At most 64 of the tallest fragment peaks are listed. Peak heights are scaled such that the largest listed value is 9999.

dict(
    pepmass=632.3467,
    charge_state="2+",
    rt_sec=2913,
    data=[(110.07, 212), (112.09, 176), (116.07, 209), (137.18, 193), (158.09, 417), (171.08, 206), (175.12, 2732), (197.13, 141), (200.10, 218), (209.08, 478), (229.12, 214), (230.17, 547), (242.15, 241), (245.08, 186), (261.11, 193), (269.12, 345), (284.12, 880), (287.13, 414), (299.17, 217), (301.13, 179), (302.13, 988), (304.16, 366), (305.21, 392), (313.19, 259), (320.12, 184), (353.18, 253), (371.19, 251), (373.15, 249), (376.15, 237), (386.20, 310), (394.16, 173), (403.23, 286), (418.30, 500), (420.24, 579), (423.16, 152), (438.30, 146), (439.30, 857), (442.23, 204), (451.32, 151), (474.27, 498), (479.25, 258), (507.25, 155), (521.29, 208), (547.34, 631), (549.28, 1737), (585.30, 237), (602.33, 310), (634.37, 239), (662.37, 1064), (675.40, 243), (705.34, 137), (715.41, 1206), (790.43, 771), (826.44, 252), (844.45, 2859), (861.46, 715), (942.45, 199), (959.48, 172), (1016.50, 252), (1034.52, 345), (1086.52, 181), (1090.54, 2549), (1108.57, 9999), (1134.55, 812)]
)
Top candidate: [TMTpro]-DEIQAVER
Match probability: 99%
Other contenders: none in contention
Mods: a TMTpro tag on the N-terminus
Precursor mass error: -0.2 ppm
Share of listed intensity explained: 41%
Backbone bonds with an ion: 7 of 7
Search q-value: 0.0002
Protein's organism: Mus musculus
Precursor neutral mass: 1262.679 Da
Order taken from the database: none
Explained peaks: immonium R-NH3 (112.09) | y1-NH3 (158.09) | y1 (175.12) | y2-NH3 (287.13) | internal QAV (299.17) | y2 (304.16) | cleaved tag (305.21) | internal IQA (313.19) | internal EIQ-H2O (353.18) | internal EIQ (371.19) | y3-NH3 (386.20) | y3 (403.23) | b1 (420.24) | internal EIQA (442.23) | y4 (474.27) | a2 (521.29) | b2 (549.28) | y5-NH3 (585.30) | y5 (602.33) | a3 (634.37) | b3 (662.37) | y6 (715.41) | b4 (790.43) | y7-H2O (826.44) | y7 (844.45) | b5 (861.46)

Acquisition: Taxonomy: Mus musculus. Sample conditions: material: chondrocytes; extract: total protein (unenriched); fraction: 07. The peptides result from digestion with trypsin. MS used: Orbitrap Fusion Lumos.